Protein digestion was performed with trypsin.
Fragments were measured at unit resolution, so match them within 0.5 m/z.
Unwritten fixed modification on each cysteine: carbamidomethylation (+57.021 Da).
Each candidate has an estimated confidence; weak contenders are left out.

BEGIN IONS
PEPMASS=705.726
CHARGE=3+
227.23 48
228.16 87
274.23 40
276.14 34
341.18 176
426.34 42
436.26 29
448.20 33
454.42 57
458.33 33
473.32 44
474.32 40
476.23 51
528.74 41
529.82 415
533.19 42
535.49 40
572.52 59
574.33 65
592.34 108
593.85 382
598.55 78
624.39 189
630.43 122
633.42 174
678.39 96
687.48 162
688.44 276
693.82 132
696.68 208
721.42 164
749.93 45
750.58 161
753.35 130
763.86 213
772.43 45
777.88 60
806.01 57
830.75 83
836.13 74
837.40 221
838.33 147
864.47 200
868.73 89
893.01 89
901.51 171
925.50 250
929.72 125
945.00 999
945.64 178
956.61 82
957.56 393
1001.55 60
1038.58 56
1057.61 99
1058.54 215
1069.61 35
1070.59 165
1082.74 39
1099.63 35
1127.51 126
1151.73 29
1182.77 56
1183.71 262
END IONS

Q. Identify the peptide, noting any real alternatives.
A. ILSQFLNIKPPSVSEMVGR
Confidence: 99%

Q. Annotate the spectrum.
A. {"678.39": "y6", "864.47": "y8", "1058.54": "y10", "593.85": "y11^2", "763.86": "y14^2", "837.40": "y15^2", "945.00": "y17^2", "630.43": "y17^3", "1001.55": "y18^2", "227.23": "b2", "929.72": "b8", "1057.61": "b9", "574.33": "y5-NH3", "529.82": "y10^2 or b9^2", "901.51": "y16^2 or a8"}

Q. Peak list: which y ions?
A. y6, y8, y10, y11, y14, y15, y17 and y18.

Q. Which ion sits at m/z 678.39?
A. Ion: y6. m/z: 678.39. Corresponds to the last 6 residues (SEMVGR), charge 1+.